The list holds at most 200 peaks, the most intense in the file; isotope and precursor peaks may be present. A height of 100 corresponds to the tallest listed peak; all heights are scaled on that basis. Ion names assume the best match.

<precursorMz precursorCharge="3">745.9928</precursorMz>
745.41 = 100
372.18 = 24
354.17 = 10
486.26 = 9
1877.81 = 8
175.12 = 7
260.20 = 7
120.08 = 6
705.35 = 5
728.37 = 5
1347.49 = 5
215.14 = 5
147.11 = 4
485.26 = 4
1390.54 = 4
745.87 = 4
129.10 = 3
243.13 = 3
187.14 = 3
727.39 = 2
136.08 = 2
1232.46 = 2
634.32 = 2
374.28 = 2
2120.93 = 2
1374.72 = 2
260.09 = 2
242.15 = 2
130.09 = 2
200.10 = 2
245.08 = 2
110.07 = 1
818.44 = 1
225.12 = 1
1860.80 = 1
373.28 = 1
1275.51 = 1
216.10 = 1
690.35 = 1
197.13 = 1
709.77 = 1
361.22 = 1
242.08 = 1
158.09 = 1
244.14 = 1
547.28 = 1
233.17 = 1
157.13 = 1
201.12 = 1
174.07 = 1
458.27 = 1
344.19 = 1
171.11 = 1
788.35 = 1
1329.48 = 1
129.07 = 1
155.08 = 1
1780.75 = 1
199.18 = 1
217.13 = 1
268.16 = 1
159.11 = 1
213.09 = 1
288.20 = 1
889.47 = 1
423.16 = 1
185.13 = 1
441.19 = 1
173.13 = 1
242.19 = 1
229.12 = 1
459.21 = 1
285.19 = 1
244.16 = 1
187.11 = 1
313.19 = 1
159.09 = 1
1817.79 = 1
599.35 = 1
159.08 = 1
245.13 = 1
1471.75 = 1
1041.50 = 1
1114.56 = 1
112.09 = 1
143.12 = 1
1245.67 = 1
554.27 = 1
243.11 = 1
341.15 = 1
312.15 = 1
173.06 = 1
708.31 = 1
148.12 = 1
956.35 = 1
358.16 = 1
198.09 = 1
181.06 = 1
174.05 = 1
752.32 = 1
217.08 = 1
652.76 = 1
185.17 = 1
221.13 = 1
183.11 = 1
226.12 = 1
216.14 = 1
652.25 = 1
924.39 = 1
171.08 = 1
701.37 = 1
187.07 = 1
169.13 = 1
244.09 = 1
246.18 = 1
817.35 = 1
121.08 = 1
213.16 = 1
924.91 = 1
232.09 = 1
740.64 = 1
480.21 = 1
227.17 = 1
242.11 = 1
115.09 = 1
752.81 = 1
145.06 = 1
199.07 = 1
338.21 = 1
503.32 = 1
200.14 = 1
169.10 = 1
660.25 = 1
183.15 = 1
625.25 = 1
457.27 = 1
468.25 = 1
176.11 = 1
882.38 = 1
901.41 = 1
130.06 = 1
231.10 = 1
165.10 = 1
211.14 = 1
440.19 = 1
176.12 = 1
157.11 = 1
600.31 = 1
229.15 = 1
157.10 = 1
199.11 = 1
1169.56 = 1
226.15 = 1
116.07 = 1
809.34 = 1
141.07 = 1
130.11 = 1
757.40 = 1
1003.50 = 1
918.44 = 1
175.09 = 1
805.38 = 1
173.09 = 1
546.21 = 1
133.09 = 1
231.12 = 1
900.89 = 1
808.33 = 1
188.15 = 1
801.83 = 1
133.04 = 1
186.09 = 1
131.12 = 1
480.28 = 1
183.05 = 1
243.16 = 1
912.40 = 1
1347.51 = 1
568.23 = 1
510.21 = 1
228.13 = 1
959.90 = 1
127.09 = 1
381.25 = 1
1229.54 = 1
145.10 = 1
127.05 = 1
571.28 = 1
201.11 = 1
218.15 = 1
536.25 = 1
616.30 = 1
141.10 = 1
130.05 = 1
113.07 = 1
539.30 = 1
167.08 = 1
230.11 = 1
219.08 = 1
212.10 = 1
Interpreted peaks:
- y1+, 175.12
- y3+, 361.22
- y5+, 547.28
- y6+, 634.32
- y7+, 705.35
- y8+, 818.44
- y9+, 889.47
- y15++, 817.35
- y16+, 1780.75
- y17+, 1877.81
- y20+, 2120.93
- b2+, 173.06
- b3+, 260.09
- b8+, 956.35
- b12+, 1347.49
- y1-H2O+, 157.11
- y1-NH3+, 158.09
- y6-H2O+, 616.30
- y16-NH3++, 882.38
- y17-NH3+, 1860.80
- b3-H2O+, 242.08
- b4-H2O+, 341.15
- b12-H2O+, 1329.48
- a2+, 145.06
- a3+, 232.09
- internal ASG-H2O, 198.09
- internal ASG, 216.10
- internal GNA, 243.11
- R-NH3 immonium, 112.09
- F immonium, 120.08
- Y immonium, 136.08
- W immonium, 159.09
- F immonium isotope, 121.08
- y1+ isotope, 176.12
Matches:
1) DGSVPFWEYGGNAIASGESVR + a calcium ion in place of two protons (+37.947 Da) (site open) (0.90)

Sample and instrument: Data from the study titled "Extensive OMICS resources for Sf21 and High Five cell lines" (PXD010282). Organisms in this study: Spodoptera frugiperda and Trichoplusia ni. Sample details: strain: Sf21; material: cells; extract: tryptic peptides, high pH reversed-phase prefractionated; method: MaxQuant Andromeda peak list, HCD FTMS. The protease here was trypsin. Fragment m/z values are singly charged equivalents where a charge could be assigned, and as recorded otherwise.